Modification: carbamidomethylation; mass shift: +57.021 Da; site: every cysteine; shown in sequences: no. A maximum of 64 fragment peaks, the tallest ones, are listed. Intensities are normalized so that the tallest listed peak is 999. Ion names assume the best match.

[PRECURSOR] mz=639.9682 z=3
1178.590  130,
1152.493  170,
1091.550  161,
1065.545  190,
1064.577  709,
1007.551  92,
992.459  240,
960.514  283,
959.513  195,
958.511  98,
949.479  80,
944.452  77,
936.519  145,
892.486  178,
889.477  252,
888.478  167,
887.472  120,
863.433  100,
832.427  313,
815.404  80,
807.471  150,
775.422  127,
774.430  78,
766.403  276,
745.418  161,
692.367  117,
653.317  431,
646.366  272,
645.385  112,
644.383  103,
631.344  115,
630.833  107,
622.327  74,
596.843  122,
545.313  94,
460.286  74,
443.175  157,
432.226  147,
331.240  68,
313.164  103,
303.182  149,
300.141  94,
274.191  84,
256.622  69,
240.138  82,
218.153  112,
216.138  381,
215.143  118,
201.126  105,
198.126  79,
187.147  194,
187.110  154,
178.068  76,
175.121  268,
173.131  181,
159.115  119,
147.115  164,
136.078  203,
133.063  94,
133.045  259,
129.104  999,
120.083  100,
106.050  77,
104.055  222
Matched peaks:
| m/z | ion |
|---|---|
| 104.055 | Imm-M |
| 133.045 | Imm-C(cam) |
| 175.121 | y1 |
| 303.182 | y2 |
| 432.226 | y3 |
| 443.175 | b4 |
| 545.313 | y4 |
| 646.366 | y5 |
| 653.317 | b6 |
| 766.403 | b7 |
| 815.404 | y7-NH3 |
| 832.427 | y7 |
| 992.459 | y8 |
| 1152.493 | y9 |
Proposed peptide: HGM(ox)TPIICCGETLEQR
Reliability: secure
Modifications: oxidation on M3
Formula: C77H128N24O27S3
Theoretical neutral mass: 1916.8543 Da
Precursor mass error: +14.8 ppm
Explained intensity: 28%
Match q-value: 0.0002
Organism: Brochothrix thermosphacta
Measured neutral mass: 1916.883 Da
Order taken from the database: H1-T4, P5-I6, G10-E11

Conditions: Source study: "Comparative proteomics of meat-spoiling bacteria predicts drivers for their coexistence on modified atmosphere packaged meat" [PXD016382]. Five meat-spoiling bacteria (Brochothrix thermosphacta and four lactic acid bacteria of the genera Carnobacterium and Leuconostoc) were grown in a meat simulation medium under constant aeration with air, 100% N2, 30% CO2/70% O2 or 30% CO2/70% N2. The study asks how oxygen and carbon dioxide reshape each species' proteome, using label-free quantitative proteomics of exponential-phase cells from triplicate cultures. Sample conditions: material: bacterial cells; medium: meat simulation medium; time: exponential growth phase. enzyme=trypsin. The spectra come from Q Exactive HF-X, and fragmentation was by HCD.